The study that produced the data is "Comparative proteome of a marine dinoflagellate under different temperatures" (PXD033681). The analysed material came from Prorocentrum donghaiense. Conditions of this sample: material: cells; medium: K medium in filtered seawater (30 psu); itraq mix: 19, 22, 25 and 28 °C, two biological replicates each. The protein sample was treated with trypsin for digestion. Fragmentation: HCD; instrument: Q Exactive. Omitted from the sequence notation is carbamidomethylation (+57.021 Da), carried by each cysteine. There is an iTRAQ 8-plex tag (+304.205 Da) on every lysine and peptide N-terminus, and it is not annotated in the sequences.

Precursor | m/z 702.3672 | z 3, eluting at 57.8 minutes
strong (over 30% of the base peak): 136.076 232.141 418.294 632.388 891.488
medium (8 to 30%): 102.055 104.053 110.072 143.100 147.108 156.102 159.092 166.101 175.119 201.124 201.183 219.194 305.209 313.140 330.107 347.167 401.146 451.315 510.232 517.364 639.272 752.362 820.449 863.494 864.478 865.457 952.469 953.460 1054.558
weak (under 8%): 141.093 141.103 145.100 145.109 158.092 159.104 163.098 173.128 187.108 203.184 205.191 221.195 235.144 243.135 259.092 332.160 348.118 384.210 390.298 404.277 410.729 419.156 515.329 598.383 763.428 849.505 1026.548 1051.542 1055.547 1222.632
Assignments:
y1 +R	175.119
y2 +G	232.141
y3 +D	347.167
y4 +Y	510.232
y5 +E	639.272
y6 +L	752.362
y7 +L	865.457
y8 +S	952.469
y9 +V	1051.542
b1 +I	418.294
b2 +V	517.364
b3 +D	632.388
b4 +M	763.428
b5 +G	820.449
b6 +A	891.488
b7 +Y	1054.558
y1-NH3	158.092
b9-H2O	1222.632
a1	390.298
a6	863.494
int. SL-CO	173.128
int. VS	187.108
int. SL	201.124
int. LE	243.135
immonium E	102.055
immonium M	104.053
immonium Y	136.076
Proposed peptide: IVDMGAYVSLLEYDGR
Assignment confidence: very strong, 99%
Molecular formula: C87[13C]7H149N22[15N]O29S; Theoretical neutral mass: 2104.0817 Da; Precursor error: -0.9 ppm; Backbone bonds with an ion: 15 of 15; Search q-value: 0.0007; Neutral mass: 2104.080 Da; Order taken from the database: none